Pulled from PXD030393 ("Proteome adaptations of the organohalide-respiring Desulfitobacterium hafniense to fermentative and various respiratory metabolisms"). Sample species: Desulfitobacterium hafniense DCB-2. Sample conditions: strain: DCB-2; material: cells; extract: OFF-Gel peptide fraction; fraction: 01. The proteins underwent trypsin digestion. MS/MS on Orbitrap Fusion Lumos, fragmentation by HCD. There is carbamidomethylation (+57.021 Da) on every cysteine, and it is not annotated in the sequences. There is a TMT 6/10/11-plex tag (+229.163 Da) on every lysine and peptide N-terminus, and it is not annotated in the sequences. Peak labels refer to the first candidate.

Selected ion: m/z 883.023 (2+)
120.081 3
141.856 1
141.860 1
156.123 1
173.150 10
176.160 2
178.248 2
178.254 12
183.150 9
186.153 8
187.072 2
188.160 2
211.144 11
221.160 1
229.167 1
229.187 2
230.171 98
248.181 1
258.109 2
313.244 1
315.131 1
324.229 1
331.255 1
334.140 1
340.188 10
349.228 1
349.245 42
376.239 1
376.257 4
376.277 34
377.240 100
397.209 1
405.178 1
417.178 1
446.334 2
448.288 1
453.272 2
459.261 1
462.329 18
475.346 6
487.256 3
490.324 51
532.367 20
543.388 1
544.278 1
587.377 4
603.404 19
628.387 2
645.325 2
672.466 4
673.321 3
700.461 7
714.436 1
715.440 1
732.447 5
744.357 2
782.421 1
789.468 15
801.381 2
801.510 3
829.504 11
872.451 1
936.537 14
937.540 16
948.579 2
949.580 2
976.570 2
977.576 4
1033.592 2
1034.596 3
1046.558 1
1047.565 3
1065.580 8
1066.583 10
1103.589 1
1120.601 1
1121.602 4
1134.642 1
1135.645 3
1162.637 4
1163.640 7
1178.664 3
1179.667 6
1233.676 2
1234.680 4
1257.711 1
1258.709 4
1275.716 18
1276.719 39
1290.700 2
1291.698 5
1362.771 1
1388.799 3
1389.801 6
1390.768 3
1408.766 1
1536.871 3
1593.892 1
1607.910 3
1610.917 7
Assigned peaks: 376.277: y1, 475.346: y2, 532.367: y3, 603.404: y4, 732.447: y5, 789.468: y6, 936.537: y7, 1065.580: y8, 1178.664: y9, 1275.716: y10, 1388.799: y11, 377.240: b1, 490.324: b2, 587.377: b3, 700.461: b4, 829.504: b5, 976.570: b6, 1033.592: b7, 1162.637: b8, 1233.676: b9, 1290.700: b10, 714.436: y5-H2O, 1047.565: y8-H2O, 1257.711: y10-H2O, 349.245: a1, 462.329: a2, 672.466: a4, 801.510: a5, 948.579: a6, 1134.642: a8, 183.150: int. LP-CO, 187.072: int. GE, 211.144: int. LP, 258.109: int. GEA, 315.131: int. GEAG, 324.229: int. LPL, 334.140: int. EFG, 340.188: int. PLE, 405.178: int. FGEA, 453.272: int. LPLE, 487.256: int. PLEF, 544.278: int. PLEFG, 673.321: int. PLEFGE, 120.081: immonium F, 230.171: tag ion, 937.540: y7+i, 1066.583: y8+i
Matches: {"FLPLEFGEAGVK": "99%"}
Mods: only the fixed ones
Elemental formula: C79[13C]8H135N15[15N]2O21
Calculated mass: 1764.0228 Da
Matched intensity: 76%
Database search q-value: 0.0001
Protein: FAD linked oxidase domain protein (Dhaf_4518, B8FWM1)
Organism: Desulfitobacterium hafniense
Precursor neutral mass: 1764.031 Da